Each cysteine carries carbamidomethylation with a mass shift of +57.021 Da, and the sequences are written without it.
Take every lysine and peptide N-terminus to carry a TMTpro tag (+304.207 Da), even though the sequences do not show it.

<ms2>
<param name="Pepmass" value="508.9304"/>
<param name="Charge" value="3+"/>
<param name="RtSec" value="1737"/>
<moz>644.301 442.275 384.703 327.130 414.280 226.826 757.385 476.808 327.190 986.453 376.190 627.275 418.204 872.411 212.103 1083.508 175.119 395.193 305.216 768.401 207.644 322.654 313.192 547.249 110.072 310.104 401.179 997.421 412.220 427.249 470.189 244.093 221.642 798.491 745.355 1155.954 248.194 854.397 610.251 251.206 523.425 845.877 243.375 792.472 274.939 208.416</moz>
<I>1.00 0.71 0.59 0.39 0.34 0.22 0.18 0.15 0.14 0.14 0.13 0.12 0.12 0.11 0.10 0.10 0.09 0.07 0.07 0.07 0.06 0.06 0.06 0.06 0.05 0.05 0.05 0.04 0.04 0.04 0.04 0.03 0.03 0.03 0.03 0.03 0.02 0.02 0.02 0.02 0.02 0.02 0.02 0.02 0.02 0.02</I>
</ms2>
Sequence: HPNDIPENER
Conf.: 99%
Mods: only the fixed ones
Formula: C58[13C]7H102N18[15N]2O22
Neutral mass: 1523.769 Da
Residues the ladder does not order: N8-E9
Ions assigned:
m/z 110.072: H immonium
m/z 175.119: y1
m/z 212.103: internal PN
m/z 221.642: b1 2+
m/z 244.093: internal EN
m/z 305.216: whole tag
m/z 322.654: y5 2+
m/z 327.130: internal PND
m/z 327.190: b3 2+
m/z 376.190: b4-NH3 2+
m/z 384.703: b4 2+
m/z 401.179: y3-NH3
m/z 414.280: a1
m/z 418.204: y3
m/z 442.275: b1
m/z 470.189: internal PENE
m/z 547.249: y4
m/z 627.275: y5-NH3
m/z 644.301: y5
m/z 757.385: y6
m/z 768.401: b4
m/z 854.397: y7-H2O
m/z 872.411: y7
m/z 986.453: y8
m/z 1083.508: y9

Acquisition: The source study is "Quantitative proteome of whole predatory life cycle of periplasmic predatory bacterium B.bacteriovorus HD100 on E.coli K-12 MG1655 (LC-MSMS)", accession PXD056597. Species: Bdellovibrio bacteriovorus HD100. Sample details: strain: HD100 and K-12 MG1655; material: cell pellet; genotype: wild type; medium: Ca/HEPES buffer. Protein cleavage by trypsin. Spectra from Orbitrap Fusion Lumos.